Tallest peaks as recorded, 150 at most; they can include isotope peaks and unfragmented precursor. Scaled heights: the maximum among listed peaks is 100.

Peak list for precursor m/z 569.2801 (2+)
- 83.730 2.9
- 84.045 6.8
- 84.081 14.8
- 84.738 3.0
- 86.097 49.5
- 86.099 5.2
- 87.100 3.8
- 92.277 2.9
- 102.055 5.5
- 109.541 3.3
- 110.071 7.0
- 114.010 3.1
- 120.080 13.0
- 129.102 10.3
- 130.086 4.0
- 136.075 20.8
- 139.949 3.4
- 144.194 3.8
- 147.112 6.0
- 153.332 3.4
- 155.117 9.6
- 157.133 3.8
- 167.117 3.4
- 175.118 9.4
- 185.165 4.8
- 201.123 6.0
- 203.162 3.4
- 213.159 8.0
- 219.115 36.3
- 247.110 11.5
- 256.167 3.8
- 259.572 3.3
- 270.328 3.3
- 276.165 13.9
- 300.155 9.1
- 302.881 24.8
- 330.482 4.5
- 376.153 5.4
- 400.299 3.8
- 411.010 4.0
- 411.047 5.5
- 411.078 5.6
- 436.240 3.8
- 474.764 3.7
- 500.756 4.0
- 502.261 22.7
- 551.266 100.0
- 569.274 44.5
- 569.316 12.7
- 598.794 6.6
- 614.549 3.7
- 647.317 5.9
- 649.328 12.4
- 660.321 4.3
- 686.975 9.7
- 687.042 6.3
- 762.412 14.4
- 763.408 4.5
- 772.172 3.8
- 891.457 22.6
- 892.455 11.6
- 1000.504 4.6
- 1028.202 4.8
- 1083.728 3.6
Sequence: M[Oxidation]VELFPETR (fairly high, 90%)
Molecular formula: C50H80N12O16S | Protein: F-box only protein 40 (Fbxo40, P62932) | Protein positions: 143-151 | Neutral mass: 1136.546 Da | Stretches of unproven order: M1-V2, P6-E7
Explained peaks:
- 86.097: imm(L/I)
- 219.115: a2
- 502.261: y4
- 891.457: y7
- 762.412: y6
- 276.165: y2
- 120.080: imm(F)
- 649.328: y5
- 892.455: y7 13C
- 247.110: b2
- 175.118: y1
- 84.045: imm(E-H2O)
- 102.055: imm(E)
- 376.153: b3
- 87.100: imm(L/I) 13C

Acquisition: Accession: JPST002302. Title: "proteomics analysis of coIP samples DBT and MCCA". Derived from Mus musculus. Conditions of this sample: genotype: wild type; treatment: IgG control pull-down. Enzyme used for proteolysis: trypsin. Note that the data were acquired on Q Exactive with HCD fragmentation.